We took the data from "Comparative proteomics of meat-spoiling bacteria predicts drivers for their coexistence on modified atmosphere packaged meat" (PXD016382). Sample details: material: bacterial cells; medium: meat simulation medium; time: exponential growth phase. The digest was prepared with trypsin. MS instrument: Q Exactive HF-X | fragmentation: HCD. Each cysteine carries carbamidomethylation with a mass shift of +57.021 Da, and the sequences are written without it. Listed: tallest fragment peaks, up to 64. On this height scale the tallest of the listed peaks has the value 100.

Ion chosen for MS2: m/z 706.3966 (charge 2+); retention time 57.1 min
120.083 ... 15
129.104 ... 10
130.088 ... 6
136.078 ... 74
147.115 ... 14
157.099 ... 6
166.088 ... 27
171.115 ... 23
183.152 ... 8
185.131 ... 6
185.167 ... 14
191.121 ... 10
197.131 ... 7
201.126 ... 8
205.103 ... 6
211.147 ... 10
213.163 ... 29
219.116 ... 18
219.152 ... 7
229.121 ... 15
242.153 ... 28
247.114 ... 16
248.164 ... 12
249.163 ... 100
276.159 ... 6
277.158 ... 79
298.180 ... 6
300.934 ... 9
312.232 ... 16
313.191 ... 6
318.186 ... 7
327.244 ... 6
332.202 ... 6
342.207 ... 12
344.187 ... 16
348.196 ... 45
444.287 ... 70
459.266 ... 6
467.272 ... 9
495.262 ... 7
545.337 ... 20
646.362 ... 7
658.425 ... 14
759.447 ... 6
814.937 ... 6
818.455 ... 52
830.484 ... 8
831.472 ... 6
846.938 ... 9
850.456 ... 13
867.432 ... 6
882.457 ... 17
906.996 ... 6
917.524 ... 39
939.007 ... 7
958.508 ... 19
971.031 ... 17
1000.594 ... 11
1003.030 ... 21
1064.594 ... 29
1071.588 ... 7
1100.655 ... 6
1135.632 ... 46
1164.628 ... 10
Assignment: YLAFVCLTPVTK
Confidence: very high, 99%
Modifications: only the fixed ones
Calculated monoisotopic mass: 1410.7581 Da
Error: +14.5 ppm
From protein: Thiamine diphosphokinase (RAK27_17190, A0AAW9K982)
Protein's organism: Carnobacterium maltaromaticum
Order taken from the database: Y1-L2, P9-V10
Assigned peaks: 147.115 y1, 248.164 y2, 444.287 y4, 545.337 y5, 658.425 y6, 818.455 y7, 917.524 y8, 459.266 y8^2+, 1064.594 y9, 1135.632 y10, 277.158 b2, 348.196 b3, 495.262 b4, 1164.628 b10, 129.104 y1-18, 130.088 y1-17, 249.163 a2, 467.272 a4, 185.131 internal LA, 191.121 internal AF-28, 197.131 internal PV, 201.126 internal VT, 219.116 internal AF, 298.180 internal TPV, 318.186 internal AFV, 332.202 internal LAF, 120.083 imm(F), 136.078 imm(Y)
Apparently also in the isolation window: VLVVGLALSGVNAAK, charge 2, m/z 705.95; its peaks: 213.163 b2, 312.232 b3, 646.362 y7, 759.447 y8, 830.484 y9, 1000.594 y11